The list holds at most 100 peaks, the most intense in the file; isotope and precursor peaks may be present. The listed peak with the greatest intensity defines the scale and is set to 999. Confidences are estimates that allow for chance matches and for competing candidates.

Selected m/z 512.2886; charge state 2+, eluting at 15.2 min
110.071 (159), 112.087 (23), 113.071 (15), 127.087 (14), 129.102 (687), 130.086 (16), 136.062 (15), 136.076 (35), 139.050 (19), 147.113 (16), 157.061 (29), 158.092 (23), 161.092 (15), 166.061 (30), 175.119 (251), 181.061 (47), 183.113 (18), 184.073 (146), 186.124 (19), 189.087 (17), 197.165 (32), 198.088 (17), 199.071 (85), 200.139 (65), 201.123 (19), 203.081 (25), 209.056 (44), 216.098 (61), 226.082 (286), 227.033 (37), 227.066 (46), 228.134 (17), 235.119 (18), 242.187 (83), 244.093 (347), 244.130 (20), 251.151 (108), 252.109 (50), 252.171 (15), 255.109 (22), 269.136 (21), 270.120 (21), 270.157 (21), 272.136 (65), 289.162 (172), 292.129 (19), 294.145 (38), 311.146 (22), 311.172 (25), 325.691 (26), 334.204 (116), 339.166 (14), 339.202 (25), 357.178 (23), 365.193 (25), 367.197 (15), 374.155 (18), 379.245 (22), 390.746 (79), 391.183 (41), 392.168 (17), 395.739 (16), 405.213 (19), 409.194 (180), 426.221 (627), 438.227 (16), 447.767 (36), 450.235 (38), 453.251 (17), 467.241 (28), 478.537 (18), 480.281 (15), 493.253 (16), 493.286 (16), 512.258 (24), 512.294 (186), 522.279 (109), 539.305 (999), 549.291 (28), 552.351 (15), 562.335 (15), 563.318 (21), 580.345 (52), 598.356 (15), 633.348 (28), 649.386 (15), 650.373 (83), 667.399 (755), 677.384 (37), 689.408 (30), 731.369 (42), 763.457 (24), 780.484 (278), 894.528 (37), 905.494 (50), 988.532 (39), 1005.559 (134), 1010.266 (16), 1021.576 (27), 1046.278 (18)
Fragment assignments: 175.119 -> y1; 289.162 -> y2; 426.221 -> y3; 539.305 -> y4; 270.157 -> y4^2; 667.399 -> y5; 334.204 -> y5^2; 780.484 -> y6; 390.746 -> y6^2; 894.528 -> y7; 447.767 -> y7^2; 244.093 -> b2; 357.178 -> b3; 598.356 -> b5; 158.092 -> y1-NH3; 272.136 -> y2-NH3; 409.194 -> y3-NH3; 522.279 -> y4-NH3; 650.373 -> y5-NH3; 325.691 -> y5-NH3^2; 763.457 -> y6-NH3; 226.082 -> b2-H2O; 227.066 -> b2-NH3; 339.166 -> b3-H2O; 580.345 -> b5-H2O; 216.098 -> a2; 200.139 -> internal NL-CO; 228.134 -> internal NL; 242.187 -> internal LK; 251.151 -> internal IH; 252.109 -> internal HN; 365.193 -> internal IHN; 379.245 -> internal KIH; 493.286 -> internal KIHN; 110.071 -> immonium H; 112.087 -> immonium R-NH3
First choice: ENLKIHNR - very strong, 99%
Mods: none; Chemical formula: C43H74N16O13; Error: +0.5 ppm; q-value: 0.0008; Source protein: Zinc finger protein GLIS2 (GLIS2, Q9BZE0); Taxon: Homo sapiens; Neutral mass: 1022.563 Da; Order taken from the database: none

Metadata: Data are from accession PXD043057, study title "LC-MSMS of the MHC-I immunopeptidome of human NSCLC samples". This sample is of Homo sapiens origin. Conditions of this sample: material: lung tumor tissue; clinical group: non-small cell lung carcinoma; extract: MHC class I immunoprecipitation (W6/32), eluted peptides. No protease was used to prepare these peptides. Spectra were acquired on orbitrap.